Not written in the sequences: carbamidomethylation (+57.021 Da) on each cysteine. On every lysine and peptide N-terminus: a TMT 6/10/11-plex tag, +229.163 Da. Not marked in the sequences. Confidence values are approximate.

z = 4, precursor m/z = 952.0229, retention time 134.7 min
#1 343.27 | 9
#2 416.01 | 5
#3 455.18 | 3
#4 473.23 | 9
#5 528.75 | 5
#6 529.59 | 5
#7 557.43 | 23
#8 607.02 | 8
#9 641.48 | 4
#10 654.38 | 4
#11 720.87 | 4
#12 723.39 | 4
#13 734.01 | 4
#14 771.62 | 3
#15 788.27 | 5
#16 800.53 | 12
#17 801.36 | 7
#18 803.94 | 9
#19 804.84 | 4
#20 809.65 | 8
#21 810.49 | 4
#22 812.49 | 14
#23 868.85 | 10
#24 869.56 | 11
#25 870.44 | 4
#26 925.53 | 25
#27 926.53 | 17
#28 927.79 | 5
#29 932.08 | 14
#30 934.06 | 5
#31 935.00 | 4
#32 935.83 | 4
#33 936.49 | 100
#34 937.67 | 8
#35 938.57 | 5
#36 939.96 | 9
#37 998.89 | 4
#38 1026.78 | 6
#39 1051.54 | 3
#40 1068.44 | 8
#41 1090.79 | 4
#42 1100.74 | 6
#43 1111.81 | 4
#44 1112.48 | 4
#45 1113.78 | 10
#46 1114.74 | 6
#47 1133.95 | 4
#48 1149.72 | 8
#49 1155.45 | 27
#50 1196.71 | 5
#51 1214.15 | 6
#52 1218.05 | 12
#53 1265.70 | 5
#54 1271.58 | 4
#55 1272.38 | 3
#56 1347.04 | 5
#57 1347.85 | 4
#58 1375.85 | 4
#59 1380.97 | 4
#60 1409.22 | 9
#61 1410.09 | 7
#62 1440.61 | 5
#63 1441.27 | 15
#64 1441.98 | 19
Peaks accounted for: y2 +PK = 473.23; y6 = 1113.78; y6 2+ = 557.43; y7 2+ +V = 607.02; y10 2+ +CNL = 800.53; y16 3+ = 809.65; b1 +L = 343.27; b4 +PTI = 654.38; b6 +SA = 812.49; b7 +L = 925.53; b13 2+ = 803.94; b5-H2O = 723.39; b7 M+1 = 926.53; y6 M+1 = 1114.74
Assignment: LPTISALPLEDNLM(ox)EWHCNLVGPEKPK
How sure: 0.98
Chemical formula: C163[13C]12H281N38[15N]3O48S2; Intensity explained: 27%; Source protein: Ubiquitinconjugating enzyme subfamily protein (PAPYR_6789, A0ABQ8UK41); Protein's organism: Paratrimastix pyriformis

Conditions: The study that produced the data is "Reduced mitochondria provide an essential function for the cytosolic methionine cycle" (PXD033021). Origin (species): Paratrimastix pyriformis. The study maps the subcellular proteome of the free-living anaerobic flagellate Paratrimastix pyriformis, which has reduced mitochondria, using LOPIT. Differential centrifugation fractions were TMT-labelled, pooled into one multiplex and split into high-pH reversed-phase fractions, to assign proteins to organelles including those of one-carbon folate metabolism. Sample conditions: material: cells; tmt channels: differential centrifugation subcellular fractions (LOPIT). Protein cleavage by trypsin. MS/MS on Orbitrap Fusion, fragmentation by CID. MS2 resolution: low (0.5 m/z tolerance).